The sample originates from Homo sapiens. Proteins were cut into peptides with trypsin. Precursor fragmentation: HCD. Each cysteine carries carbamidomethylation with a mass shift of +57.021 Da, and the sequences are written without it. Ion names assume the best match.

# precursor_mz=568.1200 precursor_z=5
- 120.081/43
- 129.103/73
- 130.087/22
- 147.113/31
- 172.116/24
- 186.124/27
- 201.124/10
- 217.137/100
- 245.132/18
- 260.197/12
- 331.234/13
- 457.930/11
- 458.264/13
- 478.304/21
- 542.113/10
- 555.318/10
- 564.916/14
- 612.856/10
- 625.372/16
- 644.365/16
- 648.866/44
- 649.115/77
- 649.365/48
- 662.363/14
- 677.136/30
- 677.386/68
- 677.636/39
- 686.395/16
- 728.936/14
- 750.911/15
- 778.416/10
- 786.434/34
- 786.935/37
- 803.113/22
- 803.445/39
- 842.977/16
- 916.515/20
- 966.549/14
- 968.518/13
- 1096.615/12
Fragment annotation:
| m/z | ion |
|---|---|
| 120.081 | imm. F |
| 129.103 | y1-H2O |
| 130.087 | y1-NH3 |
| 147.113 | y1 |
| 186.124 | internal GK |
| 217.137 | a2 |
| 245.132 | b2 |
| 260.197 | y2 |
| 331.234 | y3 |
| 457.930 | y11+++ |
| 458.264 | y11+++ isotope |
| 478.304 | y4 |
| 612.856 | y10++ |
| 625.372 | y5 |
| 644.365 | y16+++ |
| 677.386 | y11-H2O++ |
| 686.395 | y11++ |
| 750.911 | y12++ |
| 786.434 | y13++ |
| 786.935 | y13++ isotope |
| 803.113 | y21+++ |
| 803.445 | y21+++ isotope |
| 842.977 | y14++ |
| 916.515 | y15++ |
| 968.518 | y8 |
| 1096.615 | y9 |
Best candidate: MLGKGSFGKVFLAEFKKTNQFFAIK (probable, 90%)
Mods: none | Elemental formula: C136H210N32O32S | Precursor mass error: +4.5 ppm | Explained intensity: 67% | Bond coverage: 16 of 24 | Species: Homo sapiens | Observed mass: 2835.564 Da | Residues the ladder does not order: M1-L2, G3-K4, G5-K9, T18-Q20